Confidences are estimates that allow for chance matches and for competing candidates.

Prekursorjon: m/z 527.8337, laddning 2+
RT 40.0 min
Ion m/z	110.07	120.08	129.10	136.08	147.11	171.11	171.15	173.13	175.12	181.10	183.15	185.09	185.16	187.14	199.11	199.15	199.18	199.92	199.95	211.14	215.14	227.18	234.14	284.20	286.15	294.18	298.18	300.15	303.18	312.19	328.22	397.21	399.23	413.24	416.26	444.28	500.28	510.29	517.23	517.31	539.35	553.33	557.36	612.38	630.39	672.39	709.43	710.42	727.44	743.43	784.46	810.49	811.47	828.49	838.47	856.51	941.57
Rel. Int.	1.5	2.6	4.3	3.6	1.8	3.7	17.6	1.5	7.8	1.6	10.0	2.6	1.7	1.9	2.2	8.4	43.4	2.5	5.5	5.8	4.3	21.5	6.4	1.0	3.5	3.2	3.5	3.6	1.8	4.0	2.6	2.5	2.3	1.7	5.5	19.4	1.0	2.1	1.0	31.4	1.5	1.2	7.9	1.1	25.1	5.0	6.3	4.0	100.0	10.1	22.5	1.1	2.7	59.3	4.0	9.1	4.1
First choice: LITPLTLQR
Confidence: very strong, 99%
Runners-up: -
Molecular formula: C48H87N13O13 | Mass error: -1.7 ppm | Share of listed intensity explained: 70% | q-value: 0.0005 | Residues whose order the peaks leave open: none
Peaks accounted for: int(TP-28) at 171.11 | y1 at 175.12 | int(TP-18) at 181.10 | int(PL-28) at 183.15 | int(IT-28) at 187.14 | int(TP) at 199.11 | a2 at 199.18 | int(PL) at 211.14 | int(IT) at 215.14 | b2 at 227.18 | y2-17 at 286.15 | int(ITP-18) at 294.18 | y2 at 303.18 | int(ITP) at 312.19 | b3 at 328.22 | int(TPLT) at 413.24 | y3 at 416.26 | y4-17 at 500.28 | y4 at 517.31 | y5-18 at 612.38 | y5 at 630.39 | y6-18 at 709.43 | y6-17 at 710.42 | y6 at 727.44 | y7-18 at 810.49 | y7-17 at 811.47 | y7 at 828.49 | y8 at 941.57

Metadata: The biological material was derived from Apis mellifera. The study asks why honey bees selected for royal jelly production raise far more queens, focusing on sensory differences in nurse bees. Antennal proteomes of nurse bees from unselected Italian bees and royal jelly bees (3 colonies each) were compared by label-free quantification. The peptides come from proteins digested with trypsin. Which instrument? Q Exactive.